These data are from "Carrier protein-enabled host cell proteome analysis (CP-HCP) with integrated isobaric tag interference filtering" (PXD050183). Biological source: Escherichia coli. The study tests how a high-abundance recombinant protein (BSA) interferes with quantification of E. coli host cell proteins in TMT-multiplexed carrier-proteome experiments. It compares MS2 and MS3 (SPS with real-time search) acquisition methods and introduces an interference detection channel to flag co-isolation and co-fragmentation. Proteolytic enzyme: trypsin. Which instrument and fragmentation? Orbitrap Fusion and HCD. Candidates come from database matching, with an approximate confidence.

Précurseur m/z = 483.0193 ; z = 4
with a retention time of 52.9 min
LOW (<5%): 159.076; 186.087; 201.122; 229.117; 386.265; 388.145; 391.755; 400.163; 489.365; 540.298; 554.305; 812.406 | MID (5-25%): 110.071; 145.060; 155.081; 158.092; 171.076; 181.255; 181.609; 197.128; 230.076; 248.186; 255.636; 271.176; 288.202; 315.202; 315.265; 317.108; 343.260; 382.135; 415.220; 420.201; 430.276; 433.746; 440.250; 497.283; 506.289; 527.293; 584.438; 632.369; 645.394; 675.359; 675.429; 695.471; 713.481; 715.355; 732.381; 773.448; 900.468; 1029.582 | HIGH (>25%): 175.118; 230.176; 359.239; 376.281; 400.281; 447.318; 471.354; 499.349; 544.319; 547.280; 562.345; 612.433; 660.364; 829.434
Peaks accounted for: 175.12 y1+ +R, 288.20 y2+ +I, 359.24 y3+ +A, 430.28 y4+ +A, 544.32 y5+ +N, 675.36 y6+ +M, 732.38 y7+ +G, 829.43 y8+ +P, 415.22 y8++, 900.47 y9+ +A, 400.28 b2+ +[TMT6plex]-IG, 499.35 b3+ +V, 612.43 b4+ +L, 713.48 b5+ +T, 1029.58 b9+, 158.09 y1-NH3+, 271.18 y2-NH3+, 527.29 y5-NH3+, 715.36 y7-NH3+, 812.41 y8-NH3+, 695.47 b5-H2O+, 471.35 a3+, 145.06 int. SG, 155.08 int. PG, 186.09 int. NA, 230.08 int. GGD, 317.11 int. SGGD, 400.16 int. PGMN
Call: [TMT6plex]-IGVLTSGGDAPGMNAAIR
Confidence: near certain, 99%
PTMs: a TMT 6/10/11-plex tag on the N-terminus | Chemical formula: C79[13C]4H142N23[15N]O26S | Error: +6.7 ppm | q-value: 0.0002 | Source protein: ATP-dependent 6-phosphofructokinase isozyme 1 (pfkA, P0A797) | Species: Escherichia coli | Residues the ladder does not order: I1-G2, S6-D9